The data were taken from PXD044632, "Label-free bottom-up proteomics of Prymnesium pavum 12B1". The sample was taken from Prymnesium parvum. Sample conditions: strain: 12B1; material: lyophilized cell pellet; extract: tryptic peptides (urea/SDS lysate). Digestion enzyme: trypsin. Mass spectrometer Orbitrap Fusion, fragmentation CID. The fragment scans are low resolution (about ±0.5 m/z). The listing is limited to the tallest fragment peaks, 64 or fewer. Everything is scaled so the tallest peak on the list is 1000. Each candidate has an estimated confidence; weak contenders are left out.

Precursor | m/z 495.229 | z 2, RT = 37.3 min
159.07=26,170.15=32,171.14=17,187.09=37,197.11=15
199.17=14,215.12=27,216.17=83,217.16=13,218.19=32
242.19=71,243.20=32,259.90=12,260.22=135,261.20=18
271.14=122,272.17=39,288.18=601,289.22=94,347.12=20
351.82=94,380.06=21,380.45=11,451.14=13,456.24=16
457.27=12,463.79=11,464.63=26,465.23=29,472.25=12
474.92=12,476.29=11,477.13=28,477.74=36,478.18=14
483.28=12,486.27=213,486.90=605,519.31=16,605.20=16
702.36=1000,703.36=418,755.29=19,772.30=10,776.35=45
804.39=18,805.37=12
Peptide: WTPEEEAK [0.99]
Mods: none
Chemical formula: C44H64N10O16
Monoisotopic mass: 988.4502 Da
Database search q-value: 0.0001
Source protein: Uncharacterized protein (AB1Y20_000739, A0AB34K8W1)
Order not fixed by the main ion series: W1-T2, P3-E6, A7-K8
Fragment matches: y2 (218.19); a2 (260.22); b2-NH3 (271.14); b2 (288.18); y6^2 (351.82); prec-H2O^2 (486.27); y6 (702.36); y6+i (703.36)